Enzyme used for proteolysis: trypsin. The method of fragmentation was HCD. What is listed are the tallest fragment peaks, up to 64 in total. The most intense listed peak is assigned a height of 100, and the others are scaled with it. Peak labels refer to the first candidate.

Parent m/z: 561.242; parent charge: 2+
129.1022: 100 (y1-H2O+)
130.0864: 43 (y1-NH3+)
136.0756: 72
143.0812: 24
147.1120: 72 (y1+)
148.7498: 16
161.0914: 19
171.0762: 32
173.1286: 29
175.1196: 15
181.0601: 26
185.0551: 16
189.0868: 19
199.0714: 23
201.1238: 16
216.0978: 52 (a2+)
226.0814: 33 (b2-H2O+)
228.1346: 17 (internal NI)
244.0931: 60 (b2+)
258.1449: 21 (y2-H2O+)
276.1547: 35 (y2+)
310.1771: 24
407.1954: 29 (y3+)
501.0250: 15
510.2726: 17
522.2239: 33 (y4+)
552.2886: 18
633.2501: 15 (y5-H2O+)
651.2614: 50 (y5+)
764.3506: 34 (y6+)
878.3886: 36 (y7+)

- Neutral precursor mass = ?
  The neutral mass is 1120.469 Da, from (m/z − 1.00728) × 2.

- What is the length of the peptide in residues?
  9 residues.

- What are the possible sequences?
  NENIEDMEK
Match confidence: 99%

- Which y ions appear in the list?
  y1, y2, y3, y4, y5, y6 and y7.

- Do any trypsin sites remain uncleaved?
  None present.

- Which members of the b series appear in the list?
  b2.

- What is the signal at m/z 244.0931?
  What appears at m/z 244.0931 is b2+, namely the first 2 residues (NE), charge 1+.